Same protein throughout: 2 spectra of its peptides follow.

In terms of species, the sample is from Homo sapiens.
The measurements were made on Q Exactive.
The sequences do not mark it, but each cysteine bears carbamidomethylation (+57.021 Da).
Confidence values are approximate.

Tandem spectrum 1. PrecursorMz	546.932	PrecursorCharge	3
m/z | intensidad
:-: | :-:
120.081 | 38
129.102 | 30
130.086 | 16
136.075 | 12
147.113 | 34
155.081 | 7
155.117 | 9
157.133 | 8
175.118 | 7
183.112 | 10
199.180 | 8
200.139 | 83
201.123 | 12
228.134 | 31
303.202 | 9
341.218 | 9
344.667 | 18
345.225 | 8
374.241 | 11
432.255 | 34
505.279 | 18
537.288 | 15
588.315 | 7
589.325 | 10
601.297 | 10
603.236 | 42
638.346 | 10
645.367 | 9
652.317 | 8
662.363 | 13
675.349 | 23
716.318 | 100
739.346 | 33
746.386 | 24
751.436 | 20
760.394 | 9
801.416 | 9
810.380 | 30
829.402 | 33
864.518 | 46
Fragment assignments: y1 +K (147.113); y3 +GV (303.202); y4 +A (374.241); y5 +M (505.279); y6 +M[Oxidation] (652.317); y7 +S (739.346); y8 +A (810.380); b5 (603.236); b6 +L (716.318); b7 +L (829.402); y1-18 (129.102); y1-17 (130.086); y6-64 (588.315); y7-64 (675.349); y8-64 (746.386); a7 (801.416); internal AGV (228.134)
Call: DSRDELLASM[Oxidation]MAGVK (0.90) / DSRDELLASMM[Oxidation]AGVK (0.10)

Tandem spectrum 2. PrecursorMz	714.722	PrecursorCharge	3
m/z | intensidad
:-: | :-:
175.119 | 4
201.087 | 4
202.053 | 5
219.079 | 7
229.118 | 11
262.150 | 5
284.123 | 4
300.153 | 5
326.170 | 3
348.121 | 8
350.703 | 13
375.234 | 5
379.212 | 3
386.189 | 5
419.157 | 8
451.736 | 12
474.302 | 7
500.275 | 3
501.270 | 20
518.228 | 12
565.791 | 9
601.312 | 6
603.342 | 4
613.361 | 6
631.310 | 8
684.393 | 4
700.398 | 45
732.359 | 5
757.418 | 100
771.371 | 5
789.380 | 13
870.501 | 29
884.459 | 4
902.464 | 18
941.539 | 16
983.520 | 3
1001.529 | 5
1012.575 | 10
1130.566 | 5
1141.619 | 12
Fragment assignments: y1 +R (175.119); y2 +S (262.150); y3 +L (375.234); y4 +V (474.302); y5 +E (603.342); y6 +P (700.398); y6^2 (350.703); y7 +G (757.418); y7^2 (379.212); y8 +L (870.501); y9 +A (941.539); y10 +A (1012.575); y11 +E (1141.619); b2 +AM[Oxidation] (219.079); b3 +E (348.121); b4 +A (419.157); b5 +V (518.228); b6 +L (631.310); b7 +T (732.359); b8 +G (789.380); b9 +L (902.464); b10 +V (1001.529); b11 +E (1130.566); b3-64 (284.123); b8-18 (771.371); b9-18 (884.459); b10-18 (983.520); internal EA (201.087); internal VE (229.118); internal EAV (300.153); internal PEV (326.170)
Call: AM[Oxidation]EAVLTGLVEAALGPEVLSR (0.99)

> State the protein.
Telomere length regulation protein TEL2 homolog (TELO2, Q9Y4R8).

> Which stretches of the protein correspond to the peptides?
AMEAVLTGLVEAALGPEVLSR (263-283), DSRDELLASMMAGVK (378-392).

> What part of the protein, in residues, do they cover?
4%, that is 36 of 837 residues.